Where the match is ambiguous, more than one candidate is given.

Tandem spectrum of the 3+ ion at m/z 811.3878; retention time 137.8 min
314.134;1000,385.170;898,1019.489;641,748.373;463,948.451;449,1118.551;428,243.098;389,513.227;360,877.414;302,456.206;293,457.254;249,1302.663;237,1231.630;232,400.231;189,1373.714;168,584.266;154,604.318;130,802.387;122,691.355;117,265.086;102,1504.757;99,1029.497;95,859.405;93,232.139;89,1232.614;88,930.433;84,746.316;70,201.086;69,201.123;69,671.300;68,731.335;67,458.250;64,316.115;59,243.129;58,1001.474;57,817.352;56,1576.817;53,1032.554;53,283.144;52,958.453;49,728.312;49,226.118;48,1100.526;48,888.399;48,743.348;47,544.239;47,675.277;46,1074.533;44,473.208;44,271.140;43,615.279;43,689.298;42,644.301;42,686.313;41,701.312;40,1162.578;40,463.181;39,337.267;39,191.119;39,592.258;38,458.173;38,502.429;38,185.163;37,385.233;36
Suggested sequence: (+42.01)-AEAAAGASGEAMAALVAAEGSFGPAGR [99%]
Precursor error: -0.9 ppm
Intensity explained: 80%
Bond coverage: 22 of 26
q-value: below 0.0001
Precursor neutral mass: 2431.142 Da
Assignments: 201.09 internal EA | 226.12 internal GPA | 232.14 y2 | 243.10 b2 | 271.14 internal AAAG | 314.13 b3 | 385.17 b4 | 400.23 y4 | 456.21 b5 | 457.25 y5 | 513.23 b6 | 584.27 b7 | 604.32 y6 | 671.30 b8 | 691.36 y7 | 728.31 b9 | 731.34 y8-NH3 | 748.37 y8 | 859.41 y9-H2O | 877.41 y9 | 930.43 y10-H2O | 948.45 y10 | 1001.47 y11-H2O | 1019.49 y11 | 1118.55 y12 | 1231.63 y13 | 1302.66 y14 | 1373.71 y15 | 1504.76 y16

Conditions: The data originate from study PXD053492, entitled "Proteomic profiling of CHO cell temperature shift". The sample comes from Cricetulus griseus. Recorded for this sample: strain: CHO-K1 (monoclonal antibody producing); material: cells; medium: SFM-II; treatment: temperature shift to 31 °C. Enzymatic digestion was performed using trypsin. Instrument: Orbitrap Eclipse; fragmentation: HCD.